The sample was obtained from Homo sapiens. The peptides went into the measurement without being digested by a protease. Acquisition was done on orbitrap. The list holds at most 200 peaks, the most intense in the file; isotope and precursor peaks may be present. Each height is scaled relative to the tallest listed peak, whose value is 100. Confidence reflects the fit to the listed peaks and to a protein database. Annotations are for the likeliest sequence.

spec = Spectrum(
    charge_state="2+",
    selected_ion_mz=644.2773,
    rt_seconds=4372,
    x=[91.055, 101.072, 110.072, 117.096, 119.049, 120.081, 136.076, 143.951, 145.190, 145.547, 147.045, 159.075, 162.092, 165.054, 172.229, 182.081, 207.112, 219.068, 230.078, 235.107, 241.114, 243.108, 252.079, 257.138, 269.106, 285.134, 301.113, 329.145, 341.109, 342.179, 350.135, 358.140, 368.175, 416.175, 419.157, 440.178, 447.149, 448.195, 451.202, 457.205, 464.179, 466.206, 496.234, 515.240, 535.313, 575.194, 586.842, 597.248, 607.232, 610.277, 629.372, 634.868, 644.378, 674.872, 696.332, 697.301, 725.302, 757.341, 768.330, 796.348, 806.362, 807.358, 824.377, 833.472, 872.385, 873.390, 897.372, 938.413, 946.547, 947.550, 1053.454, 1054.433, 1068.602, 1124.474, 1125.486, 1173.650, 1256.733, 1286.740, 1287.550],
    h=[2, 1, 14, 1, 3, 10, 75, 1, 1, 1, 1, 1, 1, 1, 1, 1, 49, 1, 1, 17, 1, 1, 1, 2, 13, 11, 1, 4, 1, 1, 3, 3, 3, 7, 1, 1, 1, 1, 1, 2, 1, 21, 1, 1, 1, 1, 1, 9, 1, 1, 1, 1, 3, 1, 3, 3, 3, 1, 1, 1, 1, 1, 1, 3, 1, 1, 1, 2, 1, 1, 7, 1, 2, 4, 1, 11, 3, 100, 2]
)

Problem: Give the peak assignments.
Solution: 101.072 = immonium Q | 110.072 = immonium H | 120.081 = immonium F | 136.076 = immonium Y | 182.081 = y1 | 207.112 = a2 | 230.078 = int DN | 235.107 = b2 | 241.114 = int MH-CO | 243.108 = int NQ | 257.138 = int HF-CO | 269.106 = int MH | 285.134 = int HF | 301.113 = int ADN | 329.145 = y2 | 342.179 = int NQV | 350.135 = b3 | 368.175 = int VMH | 416.175 = int MHF | 447.149 = b4-NH3 | 448.195 = y3-H2O | 457.205 = int DNQV | 464.179 = b4 | 466.206 = y3 | 496.234 = int QVMH | 515.240 = int VMHF | 597.248 = y4 | 807.358 = y6-NH3 | 824.377 = y6 | 938.413 = y7 | 1053.454 = y8 | 1124.474 = y9 | 1125.486 = y9 M+1 | 1287.550 = prec

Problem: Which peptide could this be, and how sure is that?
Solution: YADNQVMHFY
Assignment confidence: almost certain

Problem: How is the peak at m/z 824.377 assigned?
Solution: m/z 824.377 corresponds to y6, i.e. the last 6 residues (QVMHFY), charge 1+.

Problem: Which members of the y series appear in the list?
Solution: y1, y2, y3, y4, y6, y7, y8 and y9.

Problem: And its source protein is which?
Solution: DNA polymerase epsilon catalytic subunit A (POLE, Q07864), residues 1813 to 1822.